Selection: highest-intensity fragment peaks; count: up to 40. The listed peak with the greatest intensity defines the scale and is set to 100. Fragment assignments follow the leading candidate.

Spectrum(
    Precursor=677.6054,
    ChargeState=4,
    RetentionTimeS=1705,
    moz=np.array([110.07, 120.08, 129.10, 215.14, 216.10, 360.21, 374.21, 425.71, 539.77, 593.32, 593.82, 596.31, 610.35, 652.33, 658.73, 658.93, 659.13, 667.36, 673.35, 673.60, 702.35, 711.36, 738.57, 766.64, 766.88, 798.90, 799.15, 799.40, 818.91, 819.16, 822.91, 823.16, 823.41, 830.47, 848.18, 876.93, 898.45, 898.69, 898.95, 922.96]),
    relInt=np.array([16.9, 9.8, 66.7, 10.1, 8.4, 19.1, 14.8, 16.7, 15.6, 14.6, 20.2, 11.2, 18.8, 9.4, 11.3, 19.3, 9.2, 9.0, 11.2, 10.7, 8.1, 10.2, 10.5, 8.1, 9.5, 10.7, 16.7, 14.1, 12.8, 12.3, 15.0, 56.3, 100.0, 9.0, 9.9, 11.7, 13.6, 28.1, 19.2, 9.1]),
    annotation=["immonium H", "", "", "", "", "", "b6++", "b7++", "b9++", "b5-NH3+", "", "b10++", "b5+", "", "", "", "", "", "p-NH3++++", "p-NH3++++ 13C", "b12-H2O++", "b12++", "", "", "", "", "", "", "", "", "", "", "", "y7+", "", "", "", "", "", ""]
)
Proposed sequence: RGLPWHCVELTEEQAKTLKVNQQ
Reliability: high
Alternative assignments: n/a
Molecular formula: C118H191N35O36S | Calculated mass: 2706.3912 Da | Taxon: Akkermansia muciniphila | Observed mass: 2706.392 Da

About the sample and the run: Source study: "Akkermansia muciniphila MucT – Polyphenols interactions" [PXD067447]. Species of origin: Akkermansia muciniphila ATCC BAA-835. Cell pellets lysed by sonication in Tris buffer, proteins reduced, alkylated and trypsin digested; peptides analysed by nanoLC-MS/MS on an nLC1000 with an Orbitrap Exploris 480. Recorded for this sample: strain: MucT (ATCC BAA-835); material: cells; medium: basal medium; treatment: vehicle control; time: 21 h. enzyme=trypsin. Data were collected with HCD fragmentation on Orbitrap Exploris 480.